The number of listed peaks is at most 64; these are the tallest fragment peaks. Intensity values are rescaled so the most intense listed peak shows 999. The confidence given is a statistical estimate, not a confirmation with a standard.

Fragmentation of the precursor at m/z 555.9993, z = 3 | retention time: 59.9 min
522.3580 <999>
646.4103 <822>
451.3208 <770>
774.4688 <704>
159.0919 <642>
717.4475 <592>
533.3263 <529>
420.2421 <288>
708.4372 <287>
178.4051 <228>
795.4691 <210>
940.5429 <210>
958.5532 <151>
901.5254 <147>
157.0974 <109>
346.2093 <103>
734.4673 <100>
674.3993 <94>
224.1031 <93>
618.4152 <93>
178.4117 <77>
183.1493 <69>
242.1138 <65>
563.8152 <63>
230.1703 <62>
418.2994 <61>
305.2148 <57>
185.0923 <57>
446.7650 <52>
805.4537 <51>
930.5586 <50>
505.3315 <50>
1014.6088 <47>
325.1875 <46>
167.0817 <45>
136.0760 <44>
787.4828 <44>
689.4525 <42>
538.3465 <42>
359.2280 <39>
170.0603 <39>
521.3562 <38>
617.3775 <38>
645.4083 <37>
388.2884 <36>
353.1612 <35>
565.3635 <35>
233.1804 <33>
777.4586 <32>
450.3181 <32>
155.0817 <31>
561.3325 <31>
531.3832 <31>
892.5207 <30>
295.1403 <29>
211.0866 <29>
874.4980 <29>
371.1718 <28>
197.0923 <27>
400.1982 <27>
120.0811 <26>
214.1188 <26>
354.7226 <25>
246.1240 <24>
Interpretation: [TMTpro]-DLLAGPSWAK[TMTpro] (almost certain, 99%)
Modifications: a TMTpro tag on the N-terminus and a TMTpro tag on K10
Formula: C65[13C]14H126N14[15N]4O20
Monoisotopic mass: 1664.9747 Da
Precursor mass error: +0.8 ppm
Cleavages seen: 9 of 9
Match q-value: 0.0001
Protein match: tRNA endonuclease ANKZF1 (ANKZF1, Q9H8Y5)
Location: 277-286
Organism: Homo sapiens
Fragment annotation:
522.3580 <999> y2
646.4103 <822> b3
451.3208 <770> y1
774.4688 <704> b5
159.0919 <642> immonium W
717.4475 <592> b4
533.3263 <529> b2
420.2421 <288> b1
708.4372 <287> y3
178.4051 <228> ?
795.4691 <210> y4
940.5429 <210> b7-H2O
958.5532 <151> b7
901.5254 <147> ?
157.0974 <109> internal-PS-CO
346.2093 <103> y3-NH3^2
734.4673 <100> ?
674.3993 <94> ?
224.1031 <93> internal-GPS-H2O
618.4152 <93> a3
178.4117 <77> ?
183.1493 <69> ?
242.1138 <65> internal-GPS
563.8152 <63> ?
230.1703 <62> ?
418.2994 <61> ?
305.2148 <57> tag ion
185.0923 <57> internal-PS
446.7650 <52> y5^2
805.4537 <51> ?
930.5586 <50> a7
505.3315 <50> a2
1014.6088 <47> ?
325.1875 <46> ?
167.0817 <45> internal-PS-H2O
136.0760 <44> ?
787.4828 <44> ?
689.4525 <42> a4
538.3465 <42> ?
359.2280 <39> ?
170.0603 <39> ?
521.3562 <38> ?
617.3775 <38> ?
645.4083 <37> ?
388.2884 <36> ?
353.1612 <35> internal-PSW-H2O
565.3635 <35> ?
233.1804 <33> ?
777.4586 <32> y4-H2O
450.3181 <32> ?
155.0817 <31> internal-GP
561.3325 <31> ?
531.3832 <31> ?
892.5207 <30> y5
295.1403 <29> ?
211.0866 <29> ?
874.4980 <29> ?
371.1718 <28> internal-PSW
197.0923 <27> ?
400.1982 <27> ?
120.0811 <26> ?
214.1188 <26> ?
354.7226 <25> y3^2
246.1240 <24> ?

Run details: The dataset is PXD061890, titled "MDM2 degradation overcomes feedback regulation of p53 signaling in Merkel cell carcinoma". Organism(s): Homo sapiens. Proteins were digested with trypsin. The mass spectrometer used was Orbitrap Fusion Lumos, with HCD as the fragmentation method.